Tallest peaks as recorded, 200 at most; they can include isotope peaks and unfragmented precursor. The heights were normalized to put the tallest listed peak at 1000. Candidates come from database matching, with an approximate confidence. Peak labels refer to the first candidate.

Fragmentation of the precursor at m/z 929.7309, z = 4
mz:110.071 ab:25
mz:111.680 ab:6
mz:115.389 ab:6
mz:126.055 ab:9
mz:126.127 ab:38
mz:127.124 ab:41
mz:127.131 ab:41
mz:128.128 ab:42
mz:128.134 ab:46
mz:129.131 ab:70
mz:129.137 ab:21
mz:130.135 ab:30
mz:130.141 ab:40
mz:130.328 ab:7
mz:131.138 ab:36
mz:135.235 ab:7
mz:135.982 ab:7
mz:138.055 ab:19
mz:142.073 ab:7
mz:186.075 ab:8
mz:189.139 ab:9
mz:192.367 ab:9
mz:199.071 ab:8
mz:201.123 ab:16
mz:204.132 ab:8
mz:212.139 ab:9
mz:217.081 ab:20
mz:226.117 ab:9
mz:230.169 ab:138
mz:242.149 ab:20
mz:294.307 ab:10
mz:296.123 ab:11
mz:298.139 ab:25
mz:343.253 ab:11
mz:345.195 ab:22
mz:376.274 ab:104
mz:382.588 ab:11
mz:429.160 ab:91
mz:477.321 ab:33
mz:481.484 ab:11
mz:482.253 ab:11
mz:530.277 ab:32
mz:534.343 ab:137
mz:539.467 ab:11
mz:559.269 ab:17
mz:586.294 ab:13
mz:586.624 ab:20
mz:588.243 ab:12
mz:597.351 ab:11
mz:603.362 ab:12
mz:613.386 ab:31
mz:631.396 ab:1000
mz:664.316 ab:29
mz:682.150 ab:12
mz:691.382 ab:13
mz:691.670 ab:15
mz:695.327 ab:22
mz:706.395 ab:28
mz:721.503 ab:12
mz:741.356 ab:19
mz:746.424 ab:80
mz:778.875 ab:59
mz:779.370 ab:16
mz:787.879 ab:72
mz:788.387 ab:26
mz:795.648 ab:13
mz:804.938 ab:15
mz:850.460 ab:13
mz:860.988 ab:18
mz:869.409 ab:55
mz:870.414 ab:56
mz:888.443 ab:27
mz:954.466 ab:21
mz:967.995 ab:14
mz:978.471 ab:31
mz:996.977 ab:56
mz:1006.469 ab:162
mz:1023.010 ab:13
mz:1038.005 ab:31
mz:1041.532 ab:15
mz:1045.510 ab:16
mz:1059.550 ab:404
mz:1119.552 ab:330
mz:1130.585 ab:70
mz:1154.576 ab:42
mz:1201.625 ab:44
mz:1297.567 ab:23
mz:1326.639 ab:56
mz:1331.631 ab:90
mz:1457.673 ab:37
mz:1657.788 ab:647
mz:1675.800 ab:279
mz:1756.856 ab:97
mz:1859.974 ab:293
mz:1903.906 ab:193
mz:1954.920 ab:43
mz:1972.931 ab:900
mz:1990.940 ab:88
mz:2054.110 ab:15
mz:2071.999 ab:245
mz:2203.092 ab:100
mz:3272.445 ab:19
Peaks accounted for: 110.07 -> imm(H) | 126.13 -> reporter ion | 127.12 -> reporter ion | 127.13 -> reporter ion | 128.13 -> reporter ion | 128.13 -> reporter ion | 129.13 -> reporter ion | 129.14 -> reporter ion | 130.14 -> reporter ion | 130.14 -> reporter ion | 131.14 -> reporter ion | 199.07 -> int. ES-H2O | 201.12 -> int. VT | 217.08 -> int. ES | 230.17 -> tag ion | 242.15 -> int. LQ | 345.20 -> b1 | 376.27 -> y1 | 429.16 -> int. PSED | 477.32 -> y2 | 482.25 -> b2 | 530.28 -> y8²⁺ | 534.34 -> y3 | 559.27 -> b13³⁺ | 613.39 -> y4-H2O | 631.40 -> y4 | 664.32 -> b16³⁺ | 741.36 -> b4 | 746.42 -> y5 | 778.88 -> b12-H2O²⁺ | 779.37 -> b12-H2O²⁺ isotope | 787.88 -> b12²⁺ | 788.39 -> b12²⁺ isotope | 804.94 -> y14-H2O²⁺ | 869.41 -> b5 | 870.41 -> b5 isotope | 978.47 -> a6 | 1006.47 -> b6 | 1041.53 -> y8-H2O | 1045.51 -> b17²⁺ | 1059.55 -> y8 | 1119.55 -> b7 | 1130.59 -> y9 | 1201.63 -> y10 | 1331.63 -> b9 | 1457.67 -> b11-H2O | 1657.79 -> b13-H2O | 1675.80 -> b13 | 1756.86 -> b14-H2O | 1903.91 -> b15 | 1972.93 -> b16-H2O | 1990.94 -> b16 | 2072.00 -> b17-H2O | 2203.09 -> b18
Top hit: (tmt)-DHC(cam)VQHLPDGSVTVESVLLQAAAPSEDPGTK(tmt)
Confidence: 99%
Mods: a TMT 6/10/11-plex tag on the N-terminus, carbamidomethylation on C3 and a TMT 6/10/11-plex tag on K31 | Calculated monoisotopic mass: 3714.8929 Da | Backbone bonds with an ion: 21 of 30 | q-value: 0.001 | From protein: Integrator complex subunit 11 (INTS11, Q5TA45) | Observed mass: 3714.894 Da | Stretches of unproven order: C3-V4, P8-D9, G10-V12, V14-E15, L19-A21, P24-E26

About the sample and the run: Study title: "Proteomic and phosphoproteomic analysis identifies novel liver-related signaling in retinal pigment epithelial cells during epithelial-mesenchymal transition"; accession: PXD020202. Species: Homo sapiens. The study examines early signaling and protein abundance changes during epithelial-mesenchymal transition of human induced pluripotent stem cell-derived retinal pigment epithelium monolayers. EMT was induced by enzymatic dissociation or by co-treatment with TGF-beta and TNF-alpha, and the proteome and phosphoproteome were measured at 1 hour and 12 hours. Ten samples were multiplexed with TMT 10-plex. Sample conditions: strain: hiPSC-derived retinal pigment epithelium (from IMR-90 fibroblast iPSCs); material: cells. Protease for the digest: trypsin. MS used: Q Exactive. Multiply charged fragments may be listed at their singly charged m/z, since the data were charge-deconvoluted.